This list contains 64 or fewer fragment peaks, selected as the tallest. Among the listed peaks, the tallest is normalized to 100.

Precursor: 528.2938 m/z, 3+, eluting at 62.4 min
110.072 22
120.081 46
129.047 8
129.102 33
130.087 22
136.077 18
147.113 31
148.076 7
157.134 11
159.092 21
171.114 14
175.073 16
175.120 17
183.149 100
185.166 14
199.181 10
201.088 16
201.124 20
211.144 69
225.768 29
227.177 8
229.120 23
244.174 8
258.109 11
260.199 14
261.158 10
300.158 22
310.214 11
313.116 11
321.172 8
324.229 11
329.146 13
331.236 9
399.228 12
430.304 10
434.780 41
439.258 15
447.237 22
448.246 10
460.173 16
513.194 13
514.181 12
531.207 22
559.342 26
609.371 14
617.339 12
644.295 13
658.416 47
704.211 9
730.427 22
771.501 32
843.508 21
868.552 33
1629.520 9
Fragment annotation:
147.113,y_1 +K
260.199,y_2 +L
331.236,y_3 +A
430.304,y_4 +V
559.342,y_5 +E
658.416,y_6 +V
771.501,y_7 +L
868.552,y_8 +P
434.780,y_8^2
460.173,b_4
531.207,b_5 +A
644.295,b_6 +L
129.102,y_1-H2O
130.087,y_1-NH3
313.116,b_3-H2O
513.194,b_5-H2O
514.181,b_5-NH3
175.073,a_2
300.158,internal EVA
310.214,internal PLV
329.146,internal QEA
399.228,internal VEVA
439.258,internal PLVE
Candidates:
- DSQEALAPLVEVALK 0.50
- DSQEALAPLVEVAIK 0.50
Measured neutral mass: 1581.860 Da

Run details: The enzyme used for digestion was trypsin. Frag. method: HCD.